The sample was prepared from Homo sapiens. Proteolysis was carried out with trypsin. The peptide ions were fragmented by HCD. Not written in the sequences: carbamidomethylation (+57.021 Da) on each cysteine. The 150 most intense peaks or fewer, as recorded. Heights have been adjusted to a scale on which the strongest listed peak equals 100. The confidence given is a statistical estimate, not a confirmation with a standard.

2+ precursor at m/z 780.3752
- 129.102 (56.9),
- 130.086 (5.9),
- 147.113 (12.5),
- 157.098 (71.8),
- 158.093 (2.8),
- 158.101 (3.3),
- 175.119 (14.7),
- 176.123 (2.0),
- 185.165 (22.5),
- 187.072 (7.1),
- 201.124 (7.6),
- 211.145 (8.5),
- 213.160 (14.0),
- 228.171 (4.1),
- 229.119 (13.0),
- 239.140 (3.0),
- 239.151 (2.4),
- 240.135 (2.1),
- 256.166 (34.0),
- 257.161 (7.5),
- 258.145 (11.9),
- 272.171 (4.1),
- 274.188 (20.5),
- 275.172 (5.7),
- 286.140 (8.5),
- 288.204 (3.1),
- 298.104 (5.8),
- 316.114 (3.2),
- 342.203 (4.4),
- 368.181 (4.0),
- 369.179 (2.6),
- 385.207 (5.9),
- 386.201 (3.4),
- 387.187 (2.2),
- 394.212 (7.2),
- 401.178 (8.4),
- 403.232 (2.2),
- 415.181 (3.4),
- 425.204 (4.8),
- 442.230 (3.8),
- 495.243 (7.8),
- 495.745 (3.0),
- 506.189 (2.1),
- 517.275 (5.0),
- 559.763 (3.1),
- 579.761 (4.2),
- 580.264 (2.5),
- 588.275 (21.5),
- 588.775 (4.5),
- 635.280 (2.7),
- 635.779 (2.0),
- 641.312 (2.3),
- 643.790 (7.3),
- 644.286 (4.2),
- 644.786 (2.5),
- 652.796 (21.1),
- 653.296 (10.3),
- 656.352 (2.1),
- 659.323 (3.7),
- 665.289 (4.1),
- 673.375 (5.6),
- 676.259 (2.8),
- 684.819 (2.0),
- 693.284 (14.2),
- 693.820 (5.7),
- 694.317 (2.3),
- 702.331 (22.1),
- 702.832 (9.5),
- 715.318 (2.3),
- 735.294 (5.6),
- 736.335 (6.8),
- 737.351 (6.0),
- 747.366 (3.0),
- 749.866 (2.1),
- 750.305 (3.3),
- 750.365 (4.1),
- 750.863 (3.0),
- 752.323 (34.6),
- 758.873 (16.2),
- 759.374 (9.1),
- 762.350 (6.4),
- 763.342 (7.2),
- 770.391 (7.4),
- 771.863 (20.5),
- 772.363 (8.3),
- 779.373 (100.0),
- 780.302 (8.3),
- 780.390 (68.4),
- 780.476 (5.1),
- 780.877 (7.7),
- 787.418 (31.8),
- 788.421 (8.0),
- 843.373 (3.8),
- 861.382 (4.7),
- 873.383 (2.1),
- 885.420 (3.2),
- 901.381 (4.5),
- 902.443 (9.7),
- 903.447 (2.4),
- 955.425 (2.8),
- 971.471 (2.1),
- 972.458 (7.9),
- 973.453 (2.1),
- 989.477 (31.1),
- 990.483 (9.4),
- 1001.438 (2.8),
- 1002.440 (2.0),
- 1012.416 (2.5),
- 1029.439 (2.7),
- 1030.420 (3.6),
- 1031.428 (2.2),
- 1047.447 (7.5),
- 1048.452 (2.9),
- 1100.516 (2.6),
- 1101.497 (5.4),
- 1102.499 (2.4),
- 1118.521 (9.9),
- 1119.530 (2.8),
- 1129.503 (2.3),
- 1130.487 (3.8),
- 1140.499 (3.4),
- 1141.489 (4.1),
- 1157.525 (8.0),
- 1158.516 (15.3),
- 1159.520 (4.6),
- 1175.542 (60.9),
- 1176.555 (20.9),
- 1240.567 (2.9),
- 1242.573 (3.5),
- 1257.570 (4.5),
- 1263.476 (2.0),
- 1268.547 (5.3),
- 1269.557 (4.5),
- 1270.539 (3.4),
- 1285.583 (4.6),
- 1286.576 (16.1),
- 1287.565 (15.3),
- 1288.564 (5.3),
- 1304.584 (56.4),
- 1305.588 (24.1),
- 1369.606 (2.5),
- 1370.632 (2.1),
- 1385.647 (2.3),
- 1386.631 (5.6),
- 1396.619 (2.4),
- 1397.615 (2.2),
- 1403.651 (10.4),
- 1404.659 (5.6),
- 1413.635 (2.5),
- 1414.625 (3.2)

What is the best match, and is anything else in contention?
[Carbamyl]-LVEGESDNRNQQK
Posterior probability: 99%

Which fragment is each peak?
m/z 147.113: y1
m/z 275.172: y2
m/z 403.232: y3
m/z 517.275: y4
m/z 673.375: y5
m/z 787.418: y6
m/z 394.212: y6++
m/z 902.443: y7
m/z 989.477: y8
m/z 495.243: y8++
m/z 1118.521: y9
m/z 559.763: y9++
m/z 1175.542: y10
m/z 588.275: y10++
m/z 1304.584: y11
m/z 652.796: y11++
m/z 1403.651: y12
m/z 702.331: y12++
m/z 157.098: b1
m/z 256.166: b2
m/z 385.207: b3
m/z 442.230: b4
m/z 1157.525: b10
m/z 1285.583: b11
m/z 1413.635: b12
m/z 130.086: y1-NH3
m/z 257.161: y2-H2O
m/z 258.145: y2-NH3
m/z 386.201: y3-NH3
m/z 656.352: y5-NH3
m/z 770.391: y6-NH3
m/z 885.420: y7-NH3
m/z 971.471: y8-H2O
m/z 972.458: y8-NH3
m/z 1100.516: y9-H2O
m/z 1101.497: y9-NH3
m/z 1158.516: y10-NH3
m/z 579.761: y10-NH3++
m/z 1286.576: y11-H2O
m/z 643.790: y11-H2O++
m/z 1385.647: y12-H2O
m/z 1386.631: y12-NH3
m/z 693.820: y12-NH3++
m/z 1140.499: b10-NH3
m/z 1268.547: b11-NH3
m/z 1396.619: b12-NH3
m/z 129.102: a1
m/z 228.171: a2
m/z 771.863: parent-NH3++
m/z 187.072: internal-EG
m/z 201.124: internal-VE-CO
m/z 229.119: internal-VE
m/z 286.140: internal-VEG
m/z 298.104: internal-EGE-H2O
m/z 316.114: internal-EGE
m/z 415.181: internal-VEGE
m/z 158.101: b1 13C
m/z 495.745: y8++ 13C
m/z 580.264: y10-NH3++ 13C
m/z 588.775: y10++ 13C
m/z 644.286: y11-H2O++ 13C
m/z 644.786: y11-H2O++ 13C2
m/z 653.296: y11++ 13C
m/z 694.317: y12-NH3++ 13C
m/z 702.832: y12++ 13C
m/z 772.363: parent-NH3++ 13C
m/z 788.421: y6 13C
m/z 903.447: y7 13C
m/z 973.453: y8-NH3 13C
m/z 990.483: y8 13C
m/z 1102.499: y9-NH3 13C
m/z 1119.530: y9 13C
m/z 1159.520: y10-NH3 13C
m/z 1176.555: y10 13C
m/z 1269.557: b11-NH3 13C
m/z 1305.588: y11 13C
m/z 1397.615: b12-NH3 13C
m/z 1404.659: y12 13C

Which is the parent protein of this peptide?
Metastasis-associated protein MTA2 (MTA2, O94776), residues 161 to 173.

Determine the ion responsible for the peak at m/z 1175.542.
That peak, m/z 1175.542, is y10: the last 10 residues (GESDNRNQQK), charge 1+.

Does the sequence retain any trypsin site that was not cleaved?
1, namely after R9.